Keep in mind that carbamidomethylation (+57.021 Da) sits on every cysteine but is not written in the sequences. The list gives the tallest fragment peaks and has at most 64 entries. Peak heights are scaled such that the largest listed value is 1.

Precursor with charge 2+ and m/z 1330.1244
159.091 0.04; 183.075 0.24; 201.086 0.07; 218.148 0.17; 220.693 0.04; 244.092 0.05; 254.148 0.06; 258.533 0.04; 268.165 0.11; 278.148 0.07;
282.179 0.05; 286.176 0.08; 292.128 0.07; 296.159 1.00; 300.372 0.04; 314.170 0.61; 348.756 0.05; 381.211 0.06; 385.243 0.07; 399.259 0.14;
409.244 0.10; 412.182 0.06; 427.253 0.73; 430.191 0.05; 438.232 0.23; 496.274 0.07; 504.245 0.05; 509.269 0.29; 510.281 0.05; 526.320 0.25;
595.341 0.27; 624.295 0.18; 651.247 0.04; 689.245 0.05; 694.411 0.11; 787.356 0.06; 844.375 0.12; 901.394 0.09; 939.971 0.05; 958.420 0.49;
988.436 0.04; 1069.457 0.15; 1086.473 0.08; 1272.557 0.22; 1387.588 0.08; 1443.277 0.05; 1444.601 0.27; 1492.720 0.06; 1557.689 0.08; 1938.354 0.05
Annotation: 159.091 = imm. W, 183.075 = b2-H2O, 201.086 = b2, 218.148 = y2, 244.092 = internal GAD, 286.176 = a3, 292.128 = internal AGY, 296.159 = b3-H2O, 314.170 = b3, 381.211 = y3, 399.259 = a4, 409.244 = b4-H2O, 427.253 = b4, 438.232 = y4, 509.269 = y5, 526.320 = b5, 595.341 = b6-H2O, 624.295 = y6, 694.411 = b7-H2O, 787.356 = y7, 844.375 = y8, 901.394 = y9, 958.420 = y10, 1069.457 = y11-NH3, 1086.473 = y11, 1272.557 = y12, 1387.588 = y13, 1444.601 = y14, 1557.689 = y15
Top hit: [Acetyl]-ASLIVSVGADFLGDWQGGGYDAGYAK (probable, 90%)
Modified residues: acetylation on the N-terminus | Elemental formula: C121H175N29O39 | Error: -9.8 ppm | Observed mass: 2658.234 Da

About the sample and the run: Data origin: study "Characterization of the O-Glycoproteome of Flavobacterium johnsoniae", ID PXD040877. The sample was obtained from Flavobacterium johnsoniae UW101. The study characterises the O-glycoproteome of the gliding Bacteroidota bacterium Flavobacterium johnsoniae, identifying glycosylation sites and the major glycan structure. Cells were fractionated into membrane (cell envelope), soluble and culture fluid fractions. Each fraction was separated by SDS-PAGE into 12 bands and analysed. Proteolysis was carried out with trypsin. Acquisition was done on Orbitrap Fusion Lumos.